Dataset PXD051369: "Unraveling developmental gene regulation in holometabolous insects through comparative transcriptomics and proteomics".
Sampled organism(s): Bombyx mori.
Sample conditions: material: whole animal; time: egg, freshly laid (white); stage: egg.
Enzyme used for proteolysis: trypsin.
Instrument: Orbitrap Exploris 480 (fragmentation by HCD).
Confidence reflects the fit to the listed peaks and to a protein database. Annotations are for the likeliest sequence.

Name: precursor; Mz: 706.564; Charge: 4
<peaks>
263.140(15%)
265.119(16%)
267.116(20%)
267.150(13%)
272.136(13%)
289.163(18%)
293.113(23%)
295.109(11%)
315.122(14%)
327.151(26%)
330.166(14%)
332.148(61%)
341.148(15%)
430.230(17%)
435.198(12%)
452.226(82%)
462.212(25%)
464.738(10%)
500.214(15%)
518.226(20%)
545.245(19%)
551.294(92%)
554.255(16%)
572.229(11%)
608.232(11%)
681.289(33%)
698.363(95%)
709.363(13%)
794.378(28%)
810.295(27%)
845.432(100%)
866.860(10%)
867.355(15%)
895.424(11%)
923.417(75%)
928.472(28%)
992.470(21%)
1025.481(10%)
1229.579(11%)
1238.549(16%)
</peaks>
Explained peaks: 289.163 y2 | 452.226 y3 | 551.294 y4 | 698.363 y5 | 845.432 y6 | 992.470 y7 | 332.148 b2 | 518.226 b3 | 681.289 b4 | 341.148 b4²⁺ | 794.378 b5 | 923.417 b6 | 462.212 b6²⁺ | 554.255 b8²⁺ | 1238.549 b9 | 866.860 b13²⁺ | 272.136 y2-NH3 | 435.198 y3-NH3 | 928.472 y7-CH4SO | 500.214 b3-H2O | 545.245 b8-H2O²⁺ | 895.424 a6 | 263.140 internal VY | 265.119 internal YE-CO | 293.113 internal YE | 867.355 b13²⁺ isotope
Candidates, best first: {"(cam)-HHWYLEPSMYESDVM(ox)FFVYNR": "30%", "HH(cam)WYLEPSMYESDVM(ox)FFVYNR": "20%", "H(cam)HWYLEPSMYESDVM(ox)FFVYNR": "20%", "another sequence or form": "30%"}
Precursor neutral mass: 2822.227 Da